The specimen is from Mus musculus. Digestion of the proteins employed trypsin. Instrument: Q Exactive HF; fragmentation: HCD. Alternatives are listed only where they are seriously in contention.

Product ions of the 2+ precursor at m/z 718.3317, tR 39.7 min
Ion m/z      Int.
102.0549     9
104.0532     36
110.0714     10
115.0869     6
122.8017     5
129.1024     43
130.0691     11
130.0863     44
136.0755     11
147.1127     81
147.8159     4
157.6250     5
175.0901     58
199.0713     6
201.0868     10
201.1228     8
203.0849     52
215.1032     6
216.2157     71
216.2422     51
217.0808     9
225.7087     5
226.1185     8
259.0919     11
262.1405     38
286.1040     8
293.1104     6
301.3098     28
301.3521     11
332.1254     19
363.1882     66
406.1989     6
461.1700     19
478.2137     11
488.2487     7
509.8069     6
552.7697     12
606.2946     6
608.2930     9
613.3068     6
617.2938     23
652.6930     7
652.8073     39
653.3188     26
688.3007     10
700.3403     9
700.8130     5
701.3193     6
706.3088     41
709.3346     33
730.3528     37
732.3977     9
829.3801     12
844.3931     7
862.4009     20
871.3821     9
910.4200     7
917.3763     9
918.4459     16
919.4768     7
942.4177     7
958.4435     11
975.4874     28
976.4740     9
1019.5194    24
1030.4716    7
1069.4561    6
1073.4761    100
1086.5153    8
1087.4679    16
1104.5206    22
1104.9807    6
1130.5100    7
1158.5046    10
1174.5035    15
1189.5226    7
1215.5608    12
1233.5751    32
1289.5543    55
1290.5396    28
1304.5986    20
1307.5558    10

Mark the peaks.
147.1127 = y1 +K | 262.1405 = y2 +D | 363.1882 = y3 +T | 478.2137 = y4 +D | 706.3088 = y6 +PM | 862.4009 = y7 +R | 975.4874 = y8 +L | 488.2487 = y8++ | 1104.5206 = y9 +E | 552.7697 = y9++ | 1233.5751 = y10 +E | 617.2938 = y10++ | 1304.5986 = y11 +A | 652.8073 = y11++ | 203.0849 = b2 +MA | 332.1254 = b3 +E | 461.1700 = b4 +E | 730.3528 = b6 +LR | 958.4435 = b8 +PM | 1073.4761 = b9 +D | 1174.5035 = b10 +T | 1289.5543 = b11 +D | 129.1024 = y1-H2O | 130.0863 = y1-NH3 | 688.3007 = y6-H2O | 844.3931 = y7-H2O | 1086.5153 = y9-H2O | 1215.5608 = y10-H2O | 608.2930 = y10-H2O++ | 175.0901 = a2 | 709.3346 = precursor-H2O++ | 199.0713 = internal DT-H2O | 201.0868 = internal AE | 217.0808 = internal DT | 259.0919 = internal EE | 102.0549 = immonium E | 104.0532 = immonium M

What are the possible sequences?
1. MAEELRPMDTDK (99%)

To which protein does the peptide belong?
Protein O-GlcNAcase (Oga, Q9EQQ9), residues 492 to 503.